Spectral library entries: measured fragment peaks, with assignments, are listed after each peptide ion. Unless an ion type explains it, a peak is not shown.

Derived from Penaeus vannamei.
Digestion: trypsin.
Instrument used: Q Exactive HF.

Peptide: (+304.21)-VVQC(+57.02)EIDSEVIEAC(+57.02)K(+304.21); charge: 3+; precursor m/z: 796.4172
102.055 <24>(E immonium) 133.043 <14>(C(cam) immonium) 404.278 <86>(b1) 451.314 <100>(y1)
503.348 <48>(b2) 611.350 <55>(y2) 631.408 <44>(b3) 682.389 <54>(y3)
791.433 <15>(b4) 811.425 <53>(y4) 920.480 <49>(b5) 924.508 <36>(y5)
1033.569 <27>(b6) 1148.593 <28>(b7) 1346.659 <15>(b9-H2O) 1364.669 <32>(b9)
ID confidence: 0.99

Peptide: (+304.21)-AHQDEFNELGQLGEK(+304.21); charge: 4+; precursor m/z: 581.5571
101.071 <12>(Q immonium) 102.055 <16>(E immonium) 110.071 <37>(H immonium) 319.187 <27>(y3++)
376.247 <12>(b1) 378.699 <8>(b4++) 443.221 <27>(b5++) 451.315 <62>(y1)
468.270 <100>(y6++) 516.760 <11>(b6++) 573.774 <42>(b7++) 637.381 <41>(y3)
638.294 <68>(b8++) 750.470 <10>(y4)
ID confidence: 0.99

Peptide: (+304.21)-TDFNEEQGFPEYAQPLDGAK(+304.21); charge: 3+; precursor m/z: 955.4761
101.071 <14>(Q immonium) 102.055 <12>(E immonium) 136.076 <37>(Y immonium) 390.165 <41>(PEY internal)
406.259 <15>(b1) 451.315 <85>(y1) 452.772 <23>(y6++) 461.200 <15>(PEYA internal)
521.283 <29>(b2) 579.374 <51>(y3) 589.259 <17>(PEYAQ internal) 668.351 <17>(b3)
694.400 <23>(y4) 782.390 <17>(b4) 904.539 <100>(y6) 911.434 <18>(b5)
1040.476 <23>(b6) 1168.541 <18>(b7) 1225.565 <38>(b8) 1344.624 <23>(a9)
1372.620 <42>(b9)
ID confidence: 0.99